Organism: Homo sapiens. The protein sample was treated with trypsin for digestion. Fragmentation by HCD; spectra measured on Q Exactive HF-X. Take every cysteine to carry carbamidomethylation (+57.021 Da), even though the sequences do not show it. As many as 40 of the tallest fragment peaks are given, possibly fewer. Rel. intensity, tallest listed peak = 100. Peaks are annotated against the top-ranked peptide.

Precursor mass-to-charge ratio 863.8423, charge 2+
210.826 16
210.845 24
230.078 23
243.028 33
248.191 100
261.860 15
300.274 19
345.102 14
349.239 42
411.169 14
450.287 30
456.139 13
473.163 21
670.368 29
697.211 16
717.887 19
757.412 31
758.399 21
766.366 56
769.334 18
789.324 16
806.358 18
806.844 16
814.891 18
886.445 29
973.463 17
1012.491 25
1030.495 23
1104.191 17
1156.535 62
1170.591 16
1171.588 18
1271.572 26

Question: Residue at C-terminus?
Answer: K (lysine).

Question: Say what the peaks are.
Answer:
- 248.191: y2 +PK(+4)
- 349.239: y3 +T
- 450.287: y4 +T
- 670.368: y6 +GY
- 757.412: y7 +S
- 886.445: y8 +E
- 1030.495: y10 +GS
- 473.163: b5
- 1012.491: y10-H2O
- 1156.535: y12-H3PO4
- 1271.572: y13-H3PO4
- 456.139: b5-NH3
- 230.078: int. DN
- 345.102: int. DND

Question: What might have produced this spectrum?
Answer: GADNDGS(ph)GSESGYTTPK(+4) (prob. 0.90) or GADNDGSGS(ph)ESGYTTPK(+4) (prob. 0.10)
Too few site-determining ions to place the modification firmly.

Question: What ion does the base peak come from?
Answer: m/z 248.191 represents y2, namely the last 2 residues (PK), charge 1+.

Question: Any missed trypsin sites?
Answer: The peptide contains none.